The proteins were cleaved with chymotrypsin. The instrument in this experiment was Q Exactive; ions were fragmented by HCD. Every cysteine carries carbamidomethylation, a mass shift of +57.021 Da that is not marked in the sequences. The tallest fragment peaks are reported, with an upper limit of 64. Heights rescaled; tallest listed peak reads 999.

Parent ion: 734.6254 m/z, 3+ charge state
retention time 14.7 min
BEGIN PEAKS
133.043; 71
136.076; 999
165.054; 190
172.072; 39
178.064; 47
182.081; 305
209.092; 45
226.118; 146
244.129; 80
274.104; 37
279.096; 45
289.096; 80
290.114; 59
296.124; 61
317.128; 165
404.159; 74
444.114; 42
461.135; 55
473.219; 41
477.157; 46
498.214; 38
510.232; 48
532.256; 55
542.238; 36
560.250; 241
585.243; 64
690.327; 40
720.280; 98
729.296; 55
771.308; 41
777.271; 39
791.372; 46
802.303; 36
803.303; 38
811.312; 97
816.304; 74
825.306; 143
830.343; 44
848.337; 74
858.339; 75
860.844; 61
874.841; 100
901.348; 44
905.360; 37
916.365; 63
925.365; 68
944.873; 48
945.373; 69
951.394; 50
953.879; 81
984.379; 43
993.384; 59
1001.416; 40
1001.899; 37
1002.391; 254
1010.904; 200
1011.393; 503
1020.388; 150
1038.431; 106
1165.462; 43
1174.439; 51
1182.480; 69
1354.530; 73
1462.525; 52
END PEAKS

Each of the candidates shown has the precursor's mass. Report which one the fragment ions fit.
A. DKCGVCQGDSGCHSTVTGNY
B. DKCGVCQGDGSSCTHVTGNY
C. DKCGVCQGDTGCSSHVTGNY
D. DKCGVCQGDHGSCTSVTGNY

Choice B (DKCGVCQGDGSSCTHVTGNY). Matched b and y ions stand at 17 for A, 20 for B, 17 for C and 16 for D.

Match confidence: almost certain
Fragment ions: 136.076 immonium Y, 182.081 y1, 560.250 b5, 1010.904 b19++, 317.128 int(CGV), 1020.388 b9, 226.118 b2-H2O, 825.306 b15++, 1038.431 y9, 874.841 b16++, 720.280 b6, 953.879 b18++, 289.096 int(CQ), 244.129 b2, 848.337 b7, 816.304 b15-H2O++, 404.159 b3, 1354.530 y13, 133.043 immonium C(cam), 945.373 b18-NH3++, 1182.480 y11, 925.365 b17++, 916.365 b17-H2O++, 296.124 y2, 532.256 a5, 951.394 y8, 944.873 b18-H2O++, 791.372 y7, 477.157 int(CGVC), 279.096 y2-NH3, 1165.462 y11-NH3, 690.327 y6, 172.072 int(GN), 498.214 int(CTHV), 1001.899 b19-H2O++, 905.360 b8, 542.238 b5-H2O